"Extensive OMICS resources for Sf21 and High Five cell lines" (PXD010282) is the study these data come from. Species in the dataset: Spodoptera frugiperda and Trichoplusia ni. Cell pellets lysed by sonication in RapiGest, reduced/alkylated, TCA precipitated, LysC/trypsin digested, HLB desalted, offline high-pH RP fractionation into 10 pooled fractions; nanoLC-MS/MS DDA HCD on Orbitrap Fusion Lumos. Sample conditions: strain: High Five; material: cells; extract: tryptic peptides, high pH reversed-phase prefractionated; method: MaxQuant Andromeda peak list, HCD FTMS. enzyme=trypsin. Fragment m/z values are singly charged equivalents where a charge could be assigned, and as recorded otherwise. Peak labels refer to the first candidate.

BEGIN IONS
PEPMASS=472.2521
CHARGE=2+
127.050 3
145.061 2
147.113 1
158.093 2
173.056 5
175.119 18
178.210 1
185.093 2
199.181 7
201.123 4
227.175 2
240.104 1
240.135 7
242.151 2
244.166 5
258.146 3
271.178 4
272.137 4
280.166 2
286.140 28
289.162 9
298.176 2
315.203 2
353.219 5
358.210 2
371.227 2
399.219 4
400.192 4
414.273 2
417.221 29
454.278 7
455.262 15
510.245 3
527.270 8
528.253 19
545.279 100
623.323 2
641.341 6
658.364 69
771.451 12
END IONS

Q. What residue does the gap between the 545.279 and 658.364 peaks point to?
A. Gap 113.085: leucine or isoleucine (L/I), residue mass 113.084.

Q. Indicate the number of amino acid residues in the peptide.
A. Peptide length = 8 residues.

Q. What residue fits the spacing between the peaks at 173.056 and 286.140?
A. Gap 113.084: leucine or isoleucine (L/I), residue mass 113.084.

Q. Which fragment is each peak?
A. {"175.12": "y1", "289.16": "y2", "417.22": "y3", "545.28": "y4", "658.36": "y5", "771.45": "y6", "173.06": "b2", "286.14": "b3", "158.09": "y1-17", "272.14": "y2-17", "400.19": "y3-17", "527.27": "y4-18", "528.25": "y4-17", "641.34": "y5-17", "145.06": "a2", "258.15": "a3", "199.18": "internal LL-28", "227.18": "internal LL", "242.15": "internal LQ"}

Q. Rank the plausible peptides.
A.
* GDLLQQNR - 99%

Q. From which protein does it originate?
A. Sister chromatid cohesion protein PDS5 homolog B isoform X1 (LOC118277747, A0A9R0ER79, Spodoptera frugiperda), residues 859 to 866; number of other genes with the same peptide: 2.

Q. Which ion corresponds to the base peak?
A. What appears at m/z 545.279 is y4, namely the last 4 residues (QQNR), charge 1+.